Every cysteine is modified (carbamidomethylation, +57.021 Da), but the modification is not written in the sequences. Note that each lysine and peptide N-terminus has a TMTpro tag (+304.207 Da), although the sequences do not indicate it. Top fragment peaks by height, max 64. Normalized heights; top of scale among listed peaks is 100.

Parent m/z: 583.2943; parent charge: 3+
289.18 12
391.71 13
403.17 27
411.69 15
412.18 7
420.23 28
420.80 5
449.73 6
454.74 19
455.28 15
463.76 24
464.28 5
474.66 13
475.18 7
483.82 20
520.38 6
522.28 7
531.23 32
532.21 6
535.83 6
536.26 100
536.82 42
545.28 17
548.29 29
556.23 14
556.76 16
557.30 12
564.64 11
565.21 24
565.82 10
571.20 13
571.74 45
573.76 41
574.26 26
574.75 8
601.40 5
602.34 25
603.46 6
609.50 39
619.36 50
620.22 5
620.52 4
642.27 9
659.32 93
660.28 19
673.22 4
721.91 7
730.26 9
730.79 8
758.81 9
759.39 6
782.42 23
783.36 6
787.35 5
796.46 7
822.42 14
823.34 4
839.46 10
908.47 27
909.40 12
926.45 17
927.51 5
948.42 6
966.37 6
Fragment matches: 536.26: b8-H2O²⁺, 659.32: y7, 619.36: b4, 573.76: b9²⁺, 609.50: b10²⁺, 531.23: y5, 908.47: b7-H2O, 403.17: y4, 602.34: y6, 565.21: y11²⁺, 463.76: b7²⁺, 782.42: b5, 483.82: y10²⁺, 660.28: y7 M+1, 545.28: b8²⁺, 926.45: b7, 455.28: y9²⁺, 411.69: y8²⁺, 822.42: y8, 289.18: y3, 839.46: b6, 642.27: y7-NH3, 758.81: b13²⁺, 730.26: b12²⁺, 783.36: b5 M+1, 532.21: y5 M+1, 520.38: b3, 603.46: y6 M+1, 966.37: y10, 948.42: y10-H2O, 787.35: b14²⁺, 927.51: b7 M+1, 620.22: b4 M+1, 601.40: b4-H2O, 823.34: y8 M+1
Candidate: GGTVYGSYGAQNGGR
ID confidence: 99%
Modified residues: only the fixed ones | Precursor error: +0.0 ppm | Share of listed intensity explained: 65% | Bonds covered: 12 of 14 | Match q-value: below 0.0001 | Protein: Putative large secreted protein (KY5_1825, A0A291Q5T2) | Position in protein: 227-241 | Neutral mass: 1746.861 Da | Order not shown by the fragments: G1-T3

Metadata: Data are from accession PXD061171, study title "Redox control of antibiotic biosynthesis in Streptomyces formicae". Source species: Streptomyces formicae. Sample conditions: material: whole-cell biomass; medium: SFM agar; time: 5 days growth. Cleavage enzyme: trypsin. Peptides were fragmented with CID and the spectra were recorded on Orbitrap Eclipse. The fragment scans are low resolution (about ±0.5 m/z).